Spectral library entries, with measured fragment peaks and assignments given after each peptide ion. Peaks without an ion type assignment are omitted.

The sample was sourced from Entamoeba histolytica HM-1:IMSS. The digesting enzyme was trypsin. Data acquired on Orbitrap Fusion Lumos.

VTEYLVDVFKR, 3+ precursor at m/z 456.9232
m/z = 173.128 | i = 44 | ion = a2
m/z = 175.119 | i = 28 | ion = y1
m/z = 183.113 | i = 15 | ion = b2-H2O
m/z = 185.165 | i = 11 | ion = LV-CO internal
m/z = 201.123 | i = 20 | ion = b2
m/z = 203.103 | i = 34 | ion = TE-CO internal
m/z = 213.087 | i = 4 | ion = TE-H2O internal
m/z = 213.159 | i = 3 | ion = LV internal
m/z = 215.104 | i = 2 | ion = VD internal
m/z = 231.097 | i = 47 | ion = TE internal
m/z = 249.160 | i = 31 | ion = YL-CO internal
m/z = 265.118 | i = 37 | ion = EY-CO internal
m/z = 275.103 | i = 6 | ion = EY-H2O internal
m/z = 275.179 | i = 5 | ion = y4++
m/z = 276.170 | i = 5 | ion = FK internal
m/z = 277.155 | i = 15 | ion = YL internal
m/z = 286.187 | i = 3 | ion = y2-NH3
m/z = 293.113 | i = 25 | ion = EY internal
m/z = 303.214 | i = 7 | ion = y2
m/z = 312.156 | i = 5 | ion = b3-H2O
m/z = 328.187 | i = 5 | ion = LVD internal
m/z = 330.165 | i = 2 | ion = b3
m/z = 332.693 | i = 6 | ion = y5++
m/z = 376.151 | i = 5 | ion = TEY-H2O internal
m/z = 376.224 | i = 3 | ion = YLV internal
m/z = 382.227 | i = 18 | ion = y6++
m/z = 388.188 | i = 9 | ion = EYL-H2O internal
m/z = 394.161 | i = 22 | ion = TEY internal
m/z = 406.198 | i = 6 | ion = EYL internal
m/z = 433.256 | i = 3 | ion = y3-NH3
m/z = 438.768 | i = 19 | ion = y7++
m/z = 450.283 | i = 25 | ion = y3
m/z = 507.246 | i = 4 | ion = TEYL internal
m/z = 520.299 | i = 12 | ion = y8++
m/z = 549.350 | i = 42 | ion = y4
m/z = 575.816 | i = 7 | ion = y9-H2O++
m/z = 584.822 | i = 4 | ion = y9++
m/z = 588.302 | i = 3 | ion = b5-H2O
m/z = 626.340 | i = 2 | ion = y10-H2O++
m/z = 635.346 | i = 8 | ion = y10++
m/z = 646.373 | i = 2 | ion = y5-H2O
m/z = 647.354 | i = 6 | ion = y5-NH3
m/z = 664.377 | i = 95 | ion = y5
m/z = 746.419 | i = 2 | ion = y6-NH3
m/z = 763.445 | i = 100 | ion = y6
m/z = 876.529 | i = 58 | ion = y7
m/z = 1039.590 | i = 34 | ion = y8
Confidence: 99%

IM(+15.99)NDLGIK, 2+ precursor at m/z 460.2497
m/z = 129.102 | i = 74 | ion = y1-H2O
m/z = 130.086 | i = 53 | ion = y1-NH3
m/z = 147.113 | i = 100 | ion = y1
m/z = 197.128 | i = 10 | ion = b2-CH4SO
m/z = 260.197 | i = 48 | ion = y2
m/z = 261.126 | i = 10 | ion = b2
m/z = 317.218 | i = 17 | ion = y3
m/z = 377.113 | i = 7 | ion = M(+15.99)ND internal
m/z = 400.184 | i = 7 | ion = NDLG internal
m/z = 428.251 | i = 21 | ion = prec-CH4SO++
m/z = 430.302 | i = 22 | ion = y4
m/z = 659.372 | i = 46 | ion = y6
m/z = 742.408 | i = 42 | ion = y7-CH4SO
m/z = 806.407 | i = 62 | ion = y7
Confidence: 99%

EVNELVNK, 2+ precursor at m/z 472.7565
m/z = 102.055 | i = 24 | ion = a1
m/z = 129.102 | i = 69 | ion = y1-H2O
m/z = 130.086 | i = 18 | ion = y1-NH3
m/z = 147.113 | i = 41 | ion = y1
m/z = 201.123 | i = 100 | ion = a2
m/z = 211.107 | i = 19 | ion = b2-H2O
m/z = 229.118 | i = 11 | ion = b2
m/z = 244.129 | i = 16 | ion = y2-NH3
m/z = 261.156 | i = 73 | ion = y2
m/z = 325.151 | i = 24 | ion = b3-H2O
m/z = 327.203 | i = 7 | ion = LVN internal
m/z = 357.177 | i = 28 | ion = NEL internal
m/z = 360.224 | i = 41 | ion = y3
m/z = 454.193 | i = 21 | ion = b4-H2O
m/z = 602.352 | i = 15 | ion = y5
m/z = 699.370 | i = 7 | ion = y6-NH3
m/z = 716.392 | i = 43 | ion = y6
Confidence: 98%

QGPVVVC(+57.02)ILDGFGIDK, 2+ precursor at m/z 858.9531
m/z = 168.076 | i = 9 | ion = b2-H2O
m/z = 169.133 | i = 28 | ion = PV-CO internal
m/z = 186.087 | i = 8 | ion = b2
m/z = 197.128 | i = 19 | ion = PV internal
m/z = 254.150 | i = 8 | ion = GPV internal
m/z = 262.139 | i = 21 | ion = y2
m/z = 266.113 | i = 20 | ion = b3-NH3
m/z = 296.197 | i = 14 | ion = PVV internal
m/z = 354.213 | i = 11 | ion = a4
m/z = 359.172 | i = 10 | ion = VVC(+57.02) internal
m/z = 364.198 | i = 10 | ion = b4-H2O
m/z = 365.182 | i = 43 | ion = b4-NH3
m/z = 382.210 | i = 9 | ion = b4
m/z = 432.245 | i = 22 | ion = y4
m/z = 463.267 | i = 11 | ion = b5-H2O
m/z = 464.251 | i = 31 | ion = b5-NH3
m/z = 481.279 | i = 9 | ion = b5
m/z = 636.335 | i = 52 | ion = y6
m/z = 751.362 | i = 24 | ion = y7
m/z = 849.946 | i = 40 | ion = prec-H2O++
m/z = 864.445 | i = 30 | ion = y8
m/z = 977.529 | i = 20 | ion = y9
m/z = 1063.558 | i = 9 | ion = b10-H2O
m/z = 1137.558 | i = 66 | ion = y10
m/z = 1236.629 | i = 100 | ion = y11
m/z = 1335.697 | i = 44 | ion = y12
m/z = 1531.819 | i = 10 | ion = y14
Confidence: 99%

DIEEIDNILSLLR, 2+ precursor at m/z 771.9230
m/z = 175.119 | i = 25 | ion = y1
m/z = 201.123 | i = 100 | ion = a2
m/z = 229.119 | i = 45 | ion = b2
m/z = 241.082 | i = 14 | ion = EE-H2O internal
m/z = 259.092 | i = 31 | ion = EE internal
m/z = 358.161 | i = 29 | ion = b3
m/z = 487.204 | i = 19 | ion = b4
m/z = 488.318 | i = 43 | ion = y4
m/z = 601.401 | i = 39 | ion = y5
m/z = 714.491 | i = 12 | ion = y6
m/z = 828.528 | i = 29 | ion = y7
m/z = 943.555 | i = 84 | ion = y8
m/z = 1056.650 | i = 46 | ion = y9
m/z = 1185.681 | i = 32 | ion = y10
m/z = 1314.717 | i = 24 | ion = y11
Confidence: 99%